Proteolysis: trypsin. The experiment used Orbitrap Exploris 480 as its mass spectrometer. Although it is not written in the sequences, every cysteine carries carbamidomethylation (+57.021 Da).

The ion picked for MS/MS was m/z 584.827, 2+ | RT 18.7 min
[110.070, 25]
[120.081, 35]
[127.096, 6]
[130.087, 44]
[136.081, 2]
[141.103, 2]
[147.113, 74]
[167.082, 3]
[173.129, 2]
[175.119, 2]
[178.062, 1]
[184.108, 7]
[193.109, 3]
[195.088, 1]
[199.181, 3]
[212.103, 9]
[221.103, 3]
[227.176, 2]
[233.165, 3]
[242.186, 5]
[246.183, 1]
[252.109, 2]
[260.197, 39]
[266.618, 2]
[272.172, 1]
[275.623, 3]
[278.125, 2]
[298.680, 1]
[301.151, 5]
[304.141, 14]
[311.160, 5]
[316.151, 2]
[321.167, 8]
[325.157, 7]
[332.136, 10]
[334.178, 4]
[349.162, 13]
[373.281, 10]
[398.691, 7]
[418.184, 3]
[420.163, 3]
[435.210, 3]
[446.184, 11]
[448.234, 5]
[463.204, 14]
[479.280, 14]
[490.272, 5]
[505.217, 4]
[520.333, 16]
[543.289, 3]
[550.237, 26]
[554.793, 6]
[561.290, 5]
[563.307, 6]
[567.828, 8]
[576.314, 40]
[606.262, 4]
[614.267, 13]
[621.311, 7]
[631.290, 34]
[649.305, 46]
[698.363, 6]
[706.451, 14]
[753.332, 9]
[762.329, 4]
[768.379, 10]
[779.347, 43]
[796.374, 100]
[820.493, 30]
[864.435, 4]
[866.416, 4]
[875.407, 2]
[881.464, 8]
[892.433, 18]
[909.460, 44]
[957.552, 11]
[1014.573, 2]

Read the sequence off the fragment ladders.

Neutral mass 1167.639 Da (precursor m/z 584.827, 2+).

y ladder, read from the C-terminal end, beginning with water plus a proton (19.018):
y1 147.113: +128.095 = K
y2 260.197: +113.084 = L/I
y3 373.281: +113.084 = L/I
y? 706.451: +333.170 = residues not identified by this step
y? 820.493: +114.042 = N
y? 957.552: +137.059 = H
y? 1014.573: +57.021 = G
From: last y ion; to: whole peptide (MH+); difference: 154.07 = a gap consistent with G + P

b ions, from the N-terminus, starting at a proton (1.007):
b2 212.103: +211.096 = a gap consistent with N + P
b3 349.162: +137.059 = H
b4 463.204: +114.042 = N
b5 550.237: +87.033 = S
b6 649.305: +99.068 = V
b7 796.374: +147.069 = F
b8 909.460: +113.086 = L/I
Subtracting water and the last b ion from MH+: 241.18 = a gap consistent with K + L/I

That gives [154.07 Da]GHNSVFLLK; these steps do not settle the rest. L = Leu or Ile.

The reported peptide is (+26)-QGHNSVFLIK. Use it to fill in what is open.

(+26)-Q accounts for the 154.07 gap (calc. 154.074).
The peptide's calculated mass is 1167.640 Da.

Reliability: 90%
Ions assigned:
immonium H	110.07
immonium F	120.08
y1-NH3	130.09
y1	147.11
a2	184.11
int(GH)	195.09
int(LI-CO)	199.18
b2	212.10
int(LI)	227.18
y2-H2O	242.19
int(HN)	252.11
y2	260.20
b5-H2O(2+)	266.62
b5(2+)	275.62
int(NSV)	301.15
b6-H2O(2+)	316.15
a3	321.17
b6(2+)	325.16
b3-NH3	332.14
int(SVF)	334.18
b3	349.16
y3	373.28
b7(2+)	398.69
a4	435.21
b4	463.20
y8(2+)	479.28
b5	550.24
prec-NH3(2+)	576.31
a6	621.31
b6-H2O	631.29
b6	649.31
y6	706.45
a7	768.38
b7-NH3	779.35
b7	796.37
y7	820.49
a8	881.46
b8-NH3	892.43
b8	909.46
y8	957.55
y9	1014.57